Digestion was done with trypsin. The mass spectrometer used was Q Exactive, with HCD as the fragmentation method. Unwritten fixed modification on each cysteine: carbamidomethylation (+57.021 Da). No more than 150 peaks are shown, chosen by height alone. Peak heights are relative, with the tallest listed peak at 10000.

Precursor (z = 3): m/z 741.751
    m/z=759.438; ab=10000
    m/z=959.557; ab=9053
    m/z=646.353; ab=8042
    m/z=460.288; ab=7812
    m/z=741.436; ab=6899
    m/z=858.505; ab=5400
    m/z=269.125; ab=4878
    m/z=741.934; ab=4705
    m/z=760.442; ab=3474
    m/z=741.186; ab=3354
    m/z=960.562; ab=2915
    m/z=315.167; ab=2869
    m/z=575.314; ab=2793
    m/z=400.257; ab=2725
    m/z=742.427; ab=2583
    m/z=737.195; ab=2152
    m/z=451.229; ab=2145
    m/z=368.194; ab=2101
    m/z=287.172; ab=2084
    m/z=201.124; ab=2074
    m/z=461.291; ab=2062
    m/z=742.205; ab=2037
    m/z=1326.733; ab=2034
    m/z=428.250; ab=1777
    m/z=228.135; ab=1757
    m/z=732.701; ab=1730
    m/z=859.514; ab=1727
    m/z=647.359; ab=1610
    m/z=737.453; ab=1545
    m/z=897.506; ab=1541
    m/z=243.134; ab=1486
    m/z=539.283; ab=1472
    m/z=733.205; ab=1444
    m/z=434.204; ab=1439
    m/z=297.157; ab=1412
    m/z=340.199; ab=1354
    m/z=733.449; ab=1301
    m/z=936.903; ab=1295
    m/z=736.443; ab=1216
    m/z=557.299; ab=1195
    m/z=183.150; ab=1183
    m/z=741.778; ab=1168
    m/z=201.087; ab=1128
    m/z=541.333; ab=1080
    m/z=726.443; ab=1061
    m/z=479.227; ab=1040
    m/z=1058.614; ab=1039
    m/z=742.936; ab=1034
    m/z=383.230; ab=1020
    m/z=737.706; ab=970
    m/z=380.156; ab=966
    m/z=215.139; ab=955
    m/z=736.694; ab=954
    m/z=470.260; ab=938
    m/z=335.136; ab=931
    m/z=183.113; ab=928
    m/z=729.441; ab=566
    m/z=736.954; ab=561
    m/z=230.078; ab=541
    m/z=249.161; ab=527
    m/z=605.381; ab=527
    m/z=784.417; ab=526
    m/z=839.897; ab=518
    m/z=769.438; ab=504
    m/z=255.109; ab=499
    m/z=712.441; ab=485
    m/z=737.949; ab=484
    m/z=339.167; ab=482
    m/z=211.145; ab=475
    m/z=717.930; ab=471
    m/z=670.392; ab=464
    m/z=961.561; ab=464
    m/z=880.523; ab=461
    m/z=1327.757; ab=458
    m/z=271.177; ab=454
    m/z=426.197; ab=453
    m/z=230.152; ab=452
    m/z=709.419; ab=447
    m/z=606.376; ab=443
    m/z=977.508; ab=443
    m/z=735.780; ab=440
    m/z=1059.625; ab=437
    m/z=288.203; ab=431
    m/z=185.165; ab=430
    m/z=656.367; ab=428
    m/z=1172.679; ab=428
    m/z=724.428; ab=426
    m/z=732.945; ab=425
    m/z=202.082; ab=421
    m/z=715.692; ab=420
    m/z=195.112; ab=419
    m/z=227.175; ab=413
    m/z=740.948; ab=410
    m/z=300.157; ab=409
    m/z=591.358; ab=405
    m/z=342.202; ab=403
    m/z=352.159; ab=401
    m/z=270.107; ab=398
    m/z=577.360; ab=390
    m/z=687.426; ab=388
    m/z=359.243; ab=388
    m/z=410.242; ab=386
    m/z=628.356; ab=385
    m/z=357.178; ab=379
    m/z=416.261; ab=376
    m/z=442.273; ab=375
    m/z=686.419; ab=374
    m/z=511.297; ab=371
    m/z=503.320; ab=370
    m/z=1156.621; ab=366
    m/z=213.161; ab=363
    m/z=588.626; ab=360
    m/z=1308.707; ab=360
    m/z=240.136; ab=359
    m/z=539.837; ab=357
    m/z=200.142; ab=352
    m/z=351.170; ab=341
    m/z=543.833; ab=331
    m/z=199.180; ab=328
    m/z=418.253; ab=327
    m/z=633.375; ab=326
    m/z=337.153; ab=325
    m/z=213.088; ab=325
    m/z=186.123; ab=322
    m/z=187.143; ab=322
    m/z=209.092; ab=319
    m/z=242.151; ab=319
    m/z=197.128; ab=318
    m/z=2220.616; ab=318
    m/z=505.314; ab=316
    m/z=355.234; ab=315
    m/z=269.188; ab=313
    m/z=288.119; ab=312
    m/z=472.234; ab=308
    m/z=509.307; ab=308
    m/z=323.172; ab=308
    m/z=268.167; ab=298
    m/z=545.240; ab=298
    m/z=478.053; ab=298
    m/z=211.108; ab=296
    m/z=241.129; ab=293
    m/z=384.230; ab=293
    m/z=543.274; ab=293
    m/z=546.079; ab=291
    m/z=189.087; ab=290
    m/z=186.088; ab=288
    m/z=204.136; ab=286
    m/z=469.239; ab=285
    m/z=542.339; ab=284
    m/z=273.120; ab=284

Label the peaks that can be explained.
| m/z | ion |
|---|---|
| 183.113 | b2-H2O |
| 185.165 | int(VL-CO) |
| 199.180 | int(IL-CO) |
| 200.142 | int(VQ-CO) |
| 201.124 | b2 |
| 202.082 | int(SGG) |
| 213.161 | int(VL) |
| 215.139 | int(LE-CO) |
| 227.175 | int(IL) |
| 228.135 | int(VQ) |
| 230.152 | a3 |
| 240.136 | b3-H2O |
| 243.134 | int(LE) |
| 269.125 | int(PGN) |
| 270.107 | int(ADT-H2O) |
| 271.177 | y2-NH3 |
| 287.172 | a4 |
| 288.119 | int(ADT) |
| 288.203 | y2 |
| 297.157 | b4-H2O |
| 300.157 | int(LAD) |
| 315.167 | b4 |
| 339.167 | int(EVQ-H2O) |
| 342.202 | int(LEV) |
| 357.178 | int(EVQ) |
| 359.243 | y3 |
| 368.194 | int(PGNV) |
| 400.257 | a5 |
| 410.242 | b5-H2O |
| 428.250 | b5 |
| 442.273 | y4-H2O |
| 460.288 | y4 |
| 461.291 | y4 iso1 |
| 469.239 | int(PGNVT) |
| 470.260 | int(LEVQ) |
| 541.333 | b6 |
| 542.339 | b6 iso1 |
| 557.299 | y5-H2O |
| 575.314 | y5 |
| 646.353 | y6 |
| 647.359 | y6 iso1 |
| 759.438 | y7 |
| 760.442 | y7 iso1 |
| 858.505 | y8 |
| 859.514 | y8 iso1 |
| 897.506 | b9 |
| 959.557 | y9 |
| 960.562 | y9 iso1 |
| 961.561 | y9 iso2 |
| 1058.614 | y10 |
| 1059.625 | y10 iso1 |
| 1326.733 | y13 |

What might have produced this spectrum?
LSGGILEVQPGNVTVLADTAIR
Certainty: 99%